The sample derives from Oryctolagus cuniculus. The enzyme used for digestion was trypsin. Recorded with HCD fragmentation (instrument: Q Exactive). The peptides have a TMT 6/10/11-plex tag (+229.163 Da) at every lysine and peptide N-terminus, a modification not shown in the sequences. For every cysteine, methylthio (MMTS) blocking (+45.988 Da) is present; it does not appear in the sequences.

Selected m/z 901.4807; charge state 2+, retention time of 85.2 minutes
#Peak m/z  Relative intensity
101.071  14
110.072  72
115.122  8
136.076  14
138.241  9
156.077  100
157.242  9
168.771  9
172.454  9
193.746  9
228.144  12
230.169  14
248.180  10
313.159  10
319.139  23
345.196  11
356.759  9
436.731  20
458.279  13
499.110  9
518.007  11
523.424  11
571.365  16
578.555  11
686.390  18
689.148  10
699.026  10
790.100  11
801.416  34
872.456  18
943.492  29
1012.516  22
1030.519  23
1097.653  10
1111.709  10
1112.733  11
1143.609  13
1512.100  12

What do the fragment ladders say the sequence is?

The precursor ion at m/z 901.4807 carries charge 2+, so its neutral mass is 1800.947 Da.

Reading the b ions from the N-terminus, with a proton (1.007) as the start:
b1 345.196: +344.189 = D with the terminal +229.16
b2 458.279: +113.083 = L/I
b3 571.365: +113.086 = L/I
b4 686.390: +115.025 = D
b5 801.416: +115.026 = D
b6 872.456: +71.040 = A
b7 943.492: +71.036 = A
b8 1030.519: +87.027 = S
b9 1143.609: +113.090 = L/I
The whole peptide (MH+ - H2O) lies 640.33 above the last b ion, matching a gap, not read here

These singly charged ions give only part of the sequence: DLLDDAASL<640.33>. I and L are not distinguished.

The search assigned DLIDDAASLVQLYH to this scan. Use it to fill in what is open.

640.33 Da is VQLYH, whose residues add up to 640.333.
Peptide mass: 1800.946 Da (calculated).

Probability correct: 99%
Assignments:
Imm-Q: 101.07
Imm-H: 110.07
Imm-Y: 136.08
y(1): 156.08
cleaved tag: 230.17
y(2): 319.14
b(1): 345.20
b(2): 458.28
b(3): 571.37
b(4): 686.39
b(5): 801.42
b(6): 872.46
b(7): 943.49
b(8)-H2O: 1012.52
b(8): 1030.52
b(9): 1143.61